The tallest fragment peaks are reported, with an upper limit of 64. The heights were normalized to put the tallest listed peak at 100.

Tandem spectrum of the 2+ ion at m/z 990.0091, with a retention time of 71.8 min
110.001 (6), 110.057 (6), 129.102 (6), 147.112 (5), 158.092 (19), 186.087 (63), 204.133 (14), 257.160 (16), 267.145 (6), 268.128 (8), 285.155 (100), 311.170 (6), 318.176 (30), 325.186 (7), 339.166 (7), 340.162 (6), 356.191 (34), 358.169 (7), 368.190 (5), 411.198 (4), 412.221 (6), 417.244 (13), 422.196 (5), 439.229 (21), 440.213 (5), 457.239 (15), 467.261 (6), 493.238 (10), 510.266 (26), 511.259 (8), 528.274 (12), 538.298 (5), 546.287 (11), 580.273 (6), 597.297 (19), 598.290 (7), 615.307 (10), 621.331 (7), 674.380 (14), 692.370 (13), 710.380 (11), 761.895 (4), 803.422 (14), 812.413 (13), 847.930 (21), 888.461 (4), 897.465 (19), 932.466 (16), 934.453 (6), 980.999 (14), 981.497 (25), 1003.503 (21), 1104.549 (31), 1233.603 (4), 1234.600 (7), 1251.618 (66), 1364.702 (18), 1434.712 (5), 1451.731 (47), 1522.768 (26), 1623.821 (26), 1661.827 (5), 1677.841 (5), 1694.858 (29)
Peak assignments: y1-H2O = 129.102; y1 = 147.112; a2 = 158.092; b2 = 186.087; y2 = 204.133; a3 = 257.160; b3-H2O = 267.145; b3-NH3 = 268.128; b3 = 285.155; y3 = 318.176; b4-NH3 = 339.166; b4 = 356.191; y4 = 417.244; b5-H2O = 439.229; b5-NH3 = 440.213; b5 = 457.239; b6-H2O = 510.266; b6 = 528.274; y5 = 546.287; b7-H2O = 597.297; b7 = 615.307; y6 = 674.380; b8-H2O = 710.380; y14^2+ = 761.895; y7 = 803.422; y15^2+ = 812.413; y16^2+ = 847.930; y17^2+ = 897.465; y8 = 932.466; prec-H2O^2+ = 980.999; prec-NH3^2+ = 981.497; y9 = 1003.503; y10 = 1104.549; y11-H2O = 1233.603; y11-NH3 = 1234.600; y11 = 1251.618; y12 = 1364.702; y13-NH3 = 1434.712; y13 = 1451.731; y14 = 1522.768; y15 = 1623.821; b16 = 1661.827; y16-NH3 = 1677.841; y16 = 1694.858
Proposed sequence: NAVATASIFTAEEKEVNGK
Certainty: 0.99
Competing matches: none close
Mods: none | Elemental formula: C85H139N23O31 | Monoisotopic mass: 1978.0007 Da | Intensity explained: 87% | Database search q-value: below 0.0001 | Order taken from the database: N1-A2

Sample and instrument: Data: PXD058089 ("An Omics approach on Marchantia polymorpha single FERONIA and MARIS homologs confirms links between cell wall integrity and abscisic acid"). In terms of species, the sample is from Marchantia polymorpha. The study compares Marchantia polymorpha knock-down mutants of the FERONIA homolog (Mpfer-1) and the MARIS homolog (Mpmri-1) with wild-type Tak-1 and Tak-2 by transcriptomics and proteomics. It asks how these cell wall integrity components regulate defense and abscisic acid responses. Conditions of this sample: run type: fraction series; material: thallus with rhizoids; pooled conditions: Tak-1, Tak-2, Mpfer-1, Mpmri-1; extract: strong cation exchange fractionation; fraction: SCX fraction 8. Enzyme: trypsin. Fragmentation: HCD; instrument: Q Exactive Plus.